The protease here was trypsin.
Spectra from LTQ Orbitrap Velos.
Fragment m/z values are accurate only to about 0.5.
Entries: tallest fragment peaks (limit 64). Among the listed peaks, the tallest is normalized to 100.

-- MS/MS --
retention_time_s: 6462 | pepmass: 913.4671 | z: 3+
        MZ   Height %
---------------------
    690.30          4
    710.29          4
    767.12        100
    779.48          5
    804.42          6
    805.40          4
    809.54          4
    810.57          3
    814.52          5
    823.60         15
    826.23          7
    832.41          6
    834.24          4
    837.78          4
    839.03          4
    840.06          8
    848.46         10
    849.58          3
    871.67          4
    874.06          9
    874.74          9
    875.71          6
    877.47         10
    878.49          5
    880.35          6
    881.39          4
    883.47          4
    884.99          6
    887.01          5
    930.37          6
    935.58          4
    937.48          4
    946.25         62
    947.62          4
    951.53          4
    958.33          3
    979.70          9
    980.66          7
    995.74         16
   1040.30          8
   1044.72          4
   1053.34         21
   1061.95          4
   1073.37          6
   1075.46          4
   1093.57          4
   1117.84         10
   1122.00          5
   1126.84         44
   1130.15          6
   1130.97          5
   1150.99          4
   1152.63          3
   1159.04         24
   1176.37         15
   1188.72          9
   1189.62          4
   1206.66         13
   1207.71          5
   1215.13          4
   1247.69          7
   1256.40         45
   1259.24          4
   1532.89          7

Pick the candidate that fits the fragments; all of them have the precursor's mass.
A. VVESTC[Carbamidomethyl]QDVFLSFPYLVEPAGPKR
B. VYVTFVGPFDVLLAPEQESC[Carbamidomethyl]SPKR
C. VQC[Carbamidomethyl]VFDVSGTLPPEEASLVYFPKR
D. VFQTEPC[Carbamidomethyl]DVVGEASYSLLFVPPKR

Candidate C: VQC[Carbamidomethyl]VFDVSGTLPPEEASLVYFPKR.

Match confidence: 99%
Ion assignments: y6 = 809.54; y13 = 1532.89; y13²⁺ = 767.12; y14²⁺ = 823.60; y15²⁺ = 874.06; y17²⁺ = 946.25; y18²⁺ = 995.74; y19²⁺ = 1053.34; y20²⁺ = 1126.84; y21²⁺ = 1176.37; y22²⁺ = 1256.40; b7 = 848.46; b8 = 935.58; b10 = 1093.57; b11 = 1206.66; y20-H2O²⁺ = 1117.84; b11-H2O = 1188.72; b7 iso1 = 849.58; b11 iso1 = 1207.71